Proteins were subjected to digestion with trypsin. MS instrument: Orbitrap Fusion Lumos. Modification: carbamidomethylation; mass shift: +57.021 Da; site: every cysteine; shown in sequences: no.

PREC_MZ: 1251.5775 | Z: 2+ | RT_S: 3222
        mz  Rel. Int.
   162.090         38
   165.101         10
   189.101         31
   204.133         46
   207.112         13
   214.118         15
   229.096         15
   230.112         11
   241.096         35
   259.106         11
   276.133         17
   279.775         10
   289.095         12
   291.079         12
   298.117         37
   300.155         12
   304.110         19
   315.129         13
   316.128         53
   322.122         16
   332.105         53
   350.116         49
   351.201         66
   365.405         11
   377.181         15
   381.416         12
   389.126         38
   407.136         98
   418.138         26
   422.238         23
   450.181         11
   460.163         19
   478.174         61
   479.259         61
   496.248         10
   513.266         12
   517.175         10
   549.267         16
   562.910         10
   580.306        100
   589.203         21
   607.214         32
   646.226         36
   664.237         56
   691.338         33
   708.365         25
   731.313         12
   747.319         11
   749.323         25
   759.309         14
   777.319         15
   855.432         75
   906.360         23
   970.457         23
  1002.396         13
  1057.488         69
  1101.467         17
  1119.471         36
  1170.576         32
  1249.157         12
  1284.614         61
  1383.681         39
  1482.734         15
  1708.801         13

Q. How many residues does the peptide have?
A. Peptide length = 23 residues.

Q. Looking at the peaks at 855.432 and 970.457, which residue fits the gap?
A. The step is 115.025; aspartate (D) has residue mass 115.027 and matches it.

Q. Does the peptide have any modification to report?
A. The answer is yes: acetylation on the N-terminus.

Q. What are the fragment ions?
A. 162.090 -> a1+ | 204.133 -> y2+ | 214.118 -> internal NV | 230.112 -> internal QT | 276.133 -> internal FQ | 289.095 -> internal CGA | 300.155 -> internal EGL | 315.129 -> internal GAEG | 322.122 -> a2+ | 332.105 -> b2-H2O+ | 350.116 -> b2+ | 351.201 -> y3+ | 377.181 -> internal FQT | 389.126 -> b3-H2O+ | 407.136 -> b3+ | 418.138 -> internal CGAE | 422.238 -> y4+ | 450.181 -> a4+ | 460.163 -> b4-H2O+ | 478.174 -> b4+ | 479.259 -> y5+ | 580.306 -> y6+ | 589.203 -> b5-H2O+ | 607.214 -> b5+ | 646.226 -> b6-H2O+ | 664.237 -> b6+ | 691.338 -> y7-NH3+ | 708.365 -> y7+ | 749.323 -> a7+ | 759.309 -> b7-H2O+ | 777.319 -> b7+ | 855.432 -> y8+ | 906.360 -> b8+ | 970.457 -> y9+ | 1002.396 -> b9-H2O+ | 1057.488 -> y10+ | 1101.467 -> b10-H2O+ | 1119.471 -> b10+ | 1170.576 -> y11+ | 1284.614 -> y12+ | 1383.681 -> y13+ | 1708.801 -> y16-NH3+

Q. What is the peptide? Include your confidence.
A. (ac)-FCGAEGLENVVNLSDFQTGAFGK [0.85]

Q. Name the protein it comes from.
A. Thiol peroxidase (tpx, A5FI25), residues 93 to 115.